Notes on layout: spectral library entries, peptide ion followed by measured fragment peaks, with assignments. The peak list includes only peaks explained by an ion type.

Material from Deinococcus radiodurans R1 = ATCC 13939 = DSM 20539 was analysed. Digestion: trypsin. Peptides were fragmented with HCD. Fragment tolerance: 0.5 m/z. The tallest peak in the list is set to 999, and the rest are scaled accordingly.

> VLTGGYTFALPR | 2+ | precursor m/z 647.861
120.11 263 immonium F
136.18 456 immonium Y
185.25 784 a2
213.18 321 b2
385.40 204 y3
456.45 203 y4
573.46 130 b6-H2O
603.33 271 y5
704.53 377 y6
867.62 165 y7
924.59 226 y8
981.63 528 y9
982.68 168 y9 isotope
1082.73 999 y10
1083.73 386 y10 isotope
Certainty: 0.99

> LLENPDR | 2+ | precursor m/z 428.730
158.13 31 y1-NH3
175.20 387 y1
199.24 832 a2
227.22 242 b2
273.16 35 y2-NH3
356.28 34 b3
370.31 179 y3-NH3
387.28 324 y3
484.31 97 y4-NH3
501.38 422 y4
502.35 31 y4 isotope
612.36 215 y5-H2O
630.38 999 y5
631.38 115 y5 isotope
743.51 447 y6
744.53 46 y6 isotope
Certainty: 0.99